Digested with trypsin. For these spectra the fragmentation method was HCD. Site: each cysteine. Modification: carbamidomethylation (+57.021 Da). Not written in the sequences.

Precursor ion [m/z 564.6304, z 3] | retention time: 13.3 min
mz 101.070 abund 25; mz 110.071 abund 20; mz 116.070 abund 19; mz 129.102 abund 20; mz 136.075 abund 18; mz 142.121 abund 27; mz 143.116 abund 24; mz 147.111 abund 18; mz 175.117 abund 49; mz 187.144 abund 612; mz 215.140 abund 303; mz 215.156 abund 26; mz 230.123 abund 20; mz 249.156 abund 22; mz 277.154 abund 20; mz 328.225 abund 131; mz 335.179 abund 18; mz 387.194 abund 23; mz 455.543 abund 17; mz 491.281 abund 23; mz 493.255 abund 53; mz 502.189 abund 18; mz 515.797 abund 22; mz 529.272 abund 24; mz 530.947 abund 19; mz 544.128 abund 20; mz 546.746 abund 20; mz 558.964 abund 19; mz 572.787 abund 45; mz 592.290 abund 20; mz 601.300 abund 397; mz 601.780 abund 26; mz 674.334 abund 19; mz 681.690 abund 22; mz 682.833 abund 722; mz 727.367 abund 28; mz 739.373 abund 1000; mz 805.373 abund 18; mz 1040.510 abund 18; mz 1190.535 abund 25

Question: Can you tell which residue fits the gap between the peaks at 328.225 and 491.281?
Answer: For a gap of 163.056, the match is tyrosine (Y), with residue mass 163.063.

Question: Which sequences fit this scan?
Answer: TIIYGSSSRPSGVPDR
Confidence: 0.99
Also possible: none in contention

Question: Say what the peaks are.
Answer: imm Y (136.08), y1 (175.12), a2 (187.14), b2 (215.14), internal IY (277.15), b3 (328.23), y3 (387.19), b4 (491.28), y10(2+) (529.27), y15(3+) (530.95), precursor-NH3(3+) (558.96), y11(2+) (572.79), y12-H2O(2+) (592.29), y12(2+) (601.30), y13(2+) (682.83), y7 (727.37), y14(2+) (739.37), y10-NH3 (1040.51)